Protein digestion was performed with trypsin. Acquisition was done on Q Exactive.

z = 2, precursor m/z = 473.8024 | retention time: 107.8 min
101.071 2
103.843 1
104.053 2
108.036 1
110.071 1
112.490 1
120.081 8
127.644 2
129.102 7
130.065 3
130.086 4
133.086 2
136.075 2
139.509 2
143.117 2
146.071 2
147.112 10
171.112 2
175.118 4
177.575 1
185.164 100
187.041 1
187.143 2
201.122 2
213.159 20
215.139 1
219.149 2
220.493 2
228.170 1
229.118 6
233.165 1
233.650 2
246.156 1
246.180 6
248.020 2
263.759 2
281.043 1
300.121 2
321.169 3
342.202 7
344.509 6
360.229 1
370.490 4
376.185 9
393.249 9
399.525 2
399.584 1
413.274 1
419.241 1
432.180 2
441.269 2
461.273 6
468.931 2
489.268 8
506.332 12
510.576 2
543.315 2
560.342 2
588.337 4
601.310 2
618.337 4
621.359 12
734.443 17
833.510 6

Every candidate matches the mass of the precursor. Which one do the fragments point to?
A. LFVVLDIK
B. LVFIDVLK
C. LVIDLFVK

Answer: C (LVIDLFVK). Count the b and y ions that match: 3 for A, 6 for B and 9 for C.

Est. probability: 0.99
Marked peaks:
| m/z | ion |
|---|---|
| 120.081 | imm. F |
| 129.102 | y1-18 |
| 130.086 | y1-17 |
| 147.112 | y1 |
| 185.164 | a2 |
| 201.122 | ID-28 internal |
| 213.159 | b2 |
| 228.170 | y2-18 |
| 229.118 | ID internal |
| 246.180 | y2 |
| 342.202 | IDL internal |
| 360.229 | LFV internal |
| 376.185 | DLF internal |
| 393.249 | y3 |
| 413.274 | a4 |
| 441.269 | b4 |
| 489.268 | IDLF internal |
| 506.332 | y4 |
| 621.359 | y5 |
| 734.443 | y6 |
| 833.510 | y7 |